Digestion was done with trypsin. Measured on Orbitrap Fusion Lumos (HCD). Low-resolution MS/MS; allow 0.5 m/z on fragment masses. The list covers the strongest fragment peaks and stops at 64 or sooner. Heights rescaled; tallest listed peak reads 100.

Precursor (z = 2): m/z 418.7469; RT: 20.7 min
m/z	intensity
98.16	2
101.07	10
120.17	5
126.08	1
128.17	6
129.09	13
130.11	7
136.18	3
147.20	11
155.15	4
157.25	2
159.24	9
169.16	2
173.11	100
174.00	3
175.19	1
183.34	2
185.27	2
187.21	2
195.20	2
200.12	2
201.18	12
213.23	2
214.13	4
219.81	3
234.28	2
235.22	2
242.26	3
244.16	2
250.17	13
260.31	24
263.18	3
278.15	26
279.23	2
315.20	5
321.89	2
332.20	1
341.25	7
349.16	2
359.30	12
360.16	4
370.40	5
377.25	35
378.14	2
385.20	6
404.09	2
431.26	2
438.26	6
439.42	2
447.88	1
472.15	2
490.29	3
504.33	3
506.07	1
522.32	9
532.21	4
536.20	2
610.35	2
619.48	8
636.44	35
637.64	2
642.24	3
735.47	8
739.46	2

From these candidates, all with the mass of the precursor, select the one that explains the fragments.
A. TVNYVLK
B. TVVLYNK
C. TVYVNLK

Which one? A, TVNYVLK. Tally of matched b and y ions: 8 for A, 4 for B and 5 for C.

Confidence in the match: 0.99
Ions assigned: {"129.09": "y1-H2O", "136.18": "immonium Y", "147.20": "y1", "173.11": "a2", "201.18": "b2", "242.26": "y2-H2O", "260.31": "y2", "315.20": "b3", "341.25": "y3-H2O", "359.30": "y3", "360.16": "y3 M+1", "504.33": "y4-H2O", "522.32": "y4", "619.48": "y5-NH3", "636.44": "y5", "637.64": "y5 M+1", "735.47": "y6"}